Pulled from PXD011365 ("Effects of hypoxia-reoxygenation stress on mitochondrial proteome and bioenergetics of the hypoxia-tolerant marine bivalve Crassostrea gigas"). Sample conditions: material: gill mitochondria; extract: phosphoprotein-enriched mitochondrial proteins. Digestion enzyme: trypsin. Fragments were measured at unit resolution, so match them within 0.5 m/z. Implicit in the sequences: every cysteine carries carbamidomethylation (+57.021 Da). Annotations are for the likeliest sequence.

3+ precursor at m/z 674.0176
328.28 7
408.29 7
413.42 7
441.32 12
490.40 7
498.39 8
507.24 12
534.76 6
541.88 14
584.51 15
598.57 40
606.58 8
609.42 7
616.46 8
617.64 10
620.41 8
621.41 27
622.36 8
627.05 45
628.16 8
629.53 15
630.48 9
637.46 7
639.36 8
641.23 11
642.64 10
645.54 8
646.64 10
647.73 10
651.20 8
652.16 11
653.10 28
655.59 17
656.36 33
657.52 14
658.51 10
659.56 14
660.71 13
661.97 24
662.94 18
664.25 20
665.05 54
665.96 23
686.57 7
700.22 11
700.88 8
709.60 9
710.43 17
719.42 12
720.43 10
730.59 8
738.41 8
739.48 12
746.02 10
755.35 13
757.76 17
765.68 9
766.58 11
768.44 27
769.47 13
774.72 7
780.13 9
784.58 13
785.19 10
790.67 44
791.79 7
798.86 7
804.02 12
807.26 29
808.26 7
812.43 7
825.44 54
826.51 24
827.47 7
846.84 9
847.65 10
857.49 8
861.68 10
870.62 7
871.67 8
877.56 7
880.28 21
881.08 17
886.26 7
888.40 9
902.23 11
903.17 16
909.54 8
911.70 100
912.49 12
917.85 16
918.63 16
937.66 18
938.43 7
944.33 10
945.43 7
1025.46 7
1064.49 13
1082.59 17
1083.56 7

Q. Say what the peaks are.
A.
408.29,y4
507.24,y5
621.41,y6
768.44,y7
825.44,y8
498.39,y10++
790.67,y15++
911.70,y17++
328.28,b3
441.32,b4
1025.46,b9
1082.59,b10
541.88,b10++
598.57,b11++
627.05,b12++
807.26,b15++
937.66,b18++
622.36,y6 M+1
769.47,y7 M+1
826.51,y8 M+1
1083.56,b10 M+1

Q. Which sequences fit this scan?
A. VVELPKTEEGLGFNVM(ox)GGK, probability 0.99

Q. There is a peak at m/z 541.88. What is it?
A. The signal at m/z 541.88 corresponds to b10++, namely the first 10 residues (VVELPKTEEG), charge 2+.

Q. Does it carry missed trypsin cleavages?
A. The enzyme failed to cut after K6, giving a count of 1.

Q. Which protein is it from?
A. Protein lin-7 homolog (CGI_10020984, K1PTW4), residues 93 to 111 (not unique: other genes encoding it, 1).

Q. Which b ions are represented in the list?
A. b3, b4, b9, b10, b11, b12, b15 and b18.